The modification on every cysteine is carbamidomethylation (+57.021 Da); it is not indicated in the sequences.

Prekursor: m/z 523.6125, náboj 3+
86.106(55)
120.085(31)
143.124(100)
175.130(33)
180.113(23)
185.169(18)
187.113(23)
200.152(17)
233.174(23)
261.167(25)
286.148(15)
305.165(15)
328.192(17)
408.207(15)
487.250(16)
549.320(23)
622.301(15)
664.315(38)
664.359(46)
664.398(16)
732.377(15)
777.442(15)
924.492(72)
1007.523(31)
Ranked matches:
1. GLDVLM[+15.9949]FIDNIFR - fairly confident, 90%
Modified residues: oxidation on M6
Formula: C72H113N17O20S
Calculated monoisotopic mass: 1567.8069 Da
Explained intensity: 50%
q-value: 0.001
Source protein: ATP synthase subunit beta (atpD, P55988)
Residues: 241-253
Protein's organism: Helicobacter pylori
Neutral mass: 1567.816 Da
Peak annotations: 120.09 Imm-F | 143.12 a2+ | 286.15 b3+ | 305.17 y2-NH3+ | 328.19 LDV internal | 408.21 LM[+15.9949]F internal | 549.32 y4+ | 664.36 y5+ | 777.44 y6+ | 924.49 y7+

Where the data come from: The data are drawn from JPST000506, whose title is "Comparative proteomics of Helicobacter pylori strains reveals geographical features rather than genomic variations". Recorded for this sample: organism: Helicobacter pylori. Protein digestion was performed with trypsin.